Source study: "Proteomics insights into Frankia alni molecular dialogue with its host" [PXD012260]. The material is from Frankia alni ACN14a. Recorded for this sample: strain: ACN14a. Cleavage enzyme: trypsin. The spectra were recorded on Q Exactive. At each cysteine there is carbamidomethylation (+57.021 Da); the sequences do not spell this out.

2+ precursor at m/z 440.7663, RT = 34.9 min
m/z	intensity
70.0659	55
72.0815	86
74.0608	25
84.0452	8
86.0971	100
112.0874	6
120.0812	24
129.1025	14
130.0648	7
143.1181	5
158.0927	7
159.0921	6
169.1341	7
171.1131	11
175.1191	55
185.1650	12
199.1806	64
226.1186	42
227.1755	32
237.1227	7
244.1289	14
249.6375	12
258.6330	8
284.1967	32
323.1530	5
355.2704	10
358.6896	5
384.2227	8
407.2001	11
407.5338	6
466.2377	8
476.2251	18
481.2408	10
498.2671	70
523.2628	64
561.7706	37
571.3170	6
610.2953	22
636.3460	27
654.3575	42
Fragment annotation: 175.1191 -> y1 | 498.2671 -> y4 | 249.6375 -> y4++ | 654.3575 -> y6 | 384.2227 -> y7++ | 227.1755 -> b2 | 284.1967 -> b3 | 158.0927 -> y1-NH3 | 481.2408 -> y4-NH3 | 636.3460 -> y6-H2O | 199.1806 -> a2 | 143.1181 -> internal LG-CO | 171.1131 -> internal LG | 70.0659 -> P immonium | 72.0815 -> V immonium | 84.0452 -> E-H2O immonium | 86.0971 -> L/I immonium | 112.0874 -> R-NH3 immonium
Call: LLGVPPER
Assignment confidence: confident, 99%
Modifications: none | Formula: C40H69N11O11 | Monoisotopic mass: 879.5178 Da | Precursor mass error: +0.3 ppm | Share of listed intensity explained: 64% | Cleavages seen: 5 of 7 | Source protein: Beta-phosphoglucomutase (pgcM, Q0RBC9) | Protein positions: 187-194 | Taxon: Frankia alni | Neutral mass: 879.518 Da | Order taken from the database: P5-E7